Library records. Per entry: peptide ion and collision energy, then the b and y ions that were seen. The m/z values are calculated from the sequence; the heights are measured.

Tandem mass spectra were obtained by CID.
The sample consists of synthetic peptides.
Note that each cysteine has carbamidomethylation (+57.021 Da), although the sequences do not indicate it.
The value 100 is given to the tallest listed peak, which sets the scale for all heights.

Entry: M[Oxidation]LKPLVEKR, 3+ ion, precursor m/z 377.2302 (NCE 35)
152.111=5 = y2^2+
175.119=33 = y1
195.114=2 = b3^2+
216.632=6 = y3^2+
243.641=3 = b4^2+
261.127=19 = b2
266.166=27 = y4^2+
300.183=7 = b5^2+
303.214=57 = y2
322.708=8 = y5^2+
349.717=75 = b6^2+
371.235=15 = y6^2+
389.222=3 = b3
414.238=14 = b7^2+
432.257=100 = y3
435.282=63 = y7^2+
478.286=11 = b8^2+
486.274=7 = b4
491.824=24 = y8^2+
531.325=52 = y4
599.359=41 = b5
644.409=8 = y5
698.427=7 = b6
741.462=11 = y6
827.470=4 = b7
869.557=1 = y7

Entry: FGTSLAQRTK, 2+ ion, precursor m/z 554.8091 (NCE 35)
205.097=6 = b2
248.160=5 = y2
302.182=1 = y5^2+
306.145=7 = b3
358.724=4 = y6^2+
393.177=4 = b4
402.240=16 = y7^2+
404.262=20 = y3
431.233=1 = b8^2+
452.764=46 = y8^2+
481.275=44 = y9^2+
481.756=44 = b9^2+
506.261=10 = b5
532.320=50 = y4
577.298=2 = b6
603.357=100 = y5
705.357=2 = b7
716.441=36 = y6
803.473=28 = y7
861.458=14 = b8
904.521=7 = y8
961.543=6 = y9
962.505=15 = b9

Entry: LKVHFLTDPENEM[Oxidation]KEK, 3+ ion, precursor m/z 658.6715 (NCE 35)
242.186=4 = b2
276.147=2 = y4^2+
276.155=2 = y2
313.195=1 = b5^2+
341.255=5 = b3
369.737=1 = b6^2+
397.689=4 = y6^2+
404.250=1 = y3
420.261=1 = b7^2+
462.211=1 = y7^2+
477.774=13 = b8^2+
478.314=13 = b4
510.737=100 = y8^2+
526.300=2 = b9^2+
551.286=5 = y4
568.250=4 = y9^2+
590.822=4 = b10^2+
618.774=6 = y10^2+
625.382=5 = b5
647.843=8 = b11^2+
675.316=5 = y11^2+
680.328=2 = y5
712.364=4 = b12^2+
738.466=6 = b6
748.851=18 = y12^2+
785.882=7 = b13^2+
794.371=13 = y6
817.380=36 = y13^2+
839.514=4 = b7
849.930=4 = b14^2+
866.914=53 = y14^2+
914.451=7 = b15^2+
923.414=6 = y7
930.962=1 = y15^2+
954.541=66 = b8
1020.467=11 = y8
1051.594=1 = b9
1135.494=1 = y9
1180.636=2 = b10
1236.541=1 = y10
1349.625=1 = y11
1423.722=1 = b12
1496.694=1 = y12

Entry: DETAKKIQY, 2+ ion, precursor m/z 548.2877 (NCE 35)
182.081=31 = y1
245.077=2 = b2
273.132=1 = b5^2+
276.163=1 = y4^2+
310.140=3 = y2
340.211=1 = y5^2+
346.124=1 = b3
375.729=1 = y6^2+
393.721=3 = b7^2+
417.162=2 = b4
423.224=1 = y3
426.253=8 = y7^2+
457.751=100 = b8^2+
490.774=6 = y8^2+
551.319=1 = y4
673.352=4 = b6
679.414=2 = y5
750.451=3 = y6
786.436=13 = b7
851.499=2 = y7
914.494=88 = b8
980.541=1 = y8

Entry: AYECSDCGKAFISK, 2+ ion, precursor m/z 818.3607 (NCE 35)
234.145=14 = y2
235.108=5 = b2
347.229=23 = y3
364.150=10 = b3
455.744=9 = y8^2+
494.297=30 = y4
513.258=2 = y9^2+
524.181=8 = b4
536.197=1 = b9^2+
556.774=4 = y10^2+
565.334=52 = y5
571.716=2 = b10^2+
611.213=5 = b5
636.789=100 = y11^2+
645.250=3 = b11^2+
693.429=13 = y6
701.310=94 = y12^2+
701.792=94 = b12^2+
726.240=28 = b6
745.308=4 = b13^2+
750.451=35 = y7
782.842=34 = y13^2+
886.271=11 = b7
910.482=93 = y8
943.292=8 = b8
1025.508=40 = y9
1071.387=19 = b9
1112.541=61 = y10
1142.424=36 = b10
1272.571=41 = y11
1289.493=46 = b11
1401.614=17 = y12
1402.577=86 = b12
1489.609=16 = b13

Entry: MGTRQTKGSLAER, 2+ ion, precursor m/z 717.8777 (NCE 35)
290.117=4 = b3
304.162=3 = y2
375.199=7 = y3
380.719=1 = y7^2+
402.213=4 = b7^2+
430.724=1 = b8^2+
431.243=1 = y8^2+
446.218=29 = b4
474.240=1 = b9^2+
488.283=8 = y4
495.272=3 = y9^2+
566.301=4 = b11^2+
573.323=1 = y10^2+
574.277=6 = b5
575.315=9 = y5
623.847=8 = y11^2+
630.822=14 = b12^2+
632.336=37 = y6
652.357=4 = y12^2+
675.324=16 = b6
760.431=18 = y7
803.419=25 = b7
860.441=5 = b8
861.479=21 = y8
947.473=6 = b9
989.537=52 = y9
1060.557=12 = b10
1131.594=12 = b11
1145.639=1 = y10
1260.636=100 = b12
1303.708=1 = y12

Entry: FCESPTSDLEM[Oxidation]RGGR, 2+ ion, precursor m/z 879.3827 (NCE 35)
289.162=6 = y3
308.106=12 = b2
417.716=2 = y7^2+
437.149=3 = b3
445.263=5 = y4
475.230=1 = y8^2+
524.181=13 = b4
592.298=25 = y5
617.796=21 = y11^2+
621.234=3 = b5
661.312=98 = y12^2+
721.341=3 = y6
722.281=5 = b6
725.833=13 = y13^2+
735.305=1 = b12^2+
763.816=4 = b13^2+
809.313=3 = b7
834.425=100 = y7
924.340=54 = b8
949.452=4 = y8
1036.484=2 = y9
1037.424=6 = b9
1137.532=1 = y10
1166.467=18 = b10
1234.584=3 = y11
1321.616=1 = y12
1450.659=1 = y13
1469.604=3 = b12
1583.646=5 = b14
1610.690=1 = y14

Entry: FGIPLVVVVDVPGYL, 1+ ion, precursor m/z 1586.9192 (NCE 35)
449.239=1 = y4
528.318=1 = b5
548.308=1 = y5
627.386=2 = b6
726.455=5 = b7
762.403=1 = y7
825.523=11 = b8
861.472=1 = y8
924.592=13 = b9
960.540=1 = y9
1039.619=37 = b10
1059.609=1 = y10
1138.687=100 = b11
1172.693=1 = y11
1235.740=2 = b12
1269.745=6 = y12
1292.761=5 = b13
1382.829=4 = y13
1439.851=1 = y14
1455.825=66 = b14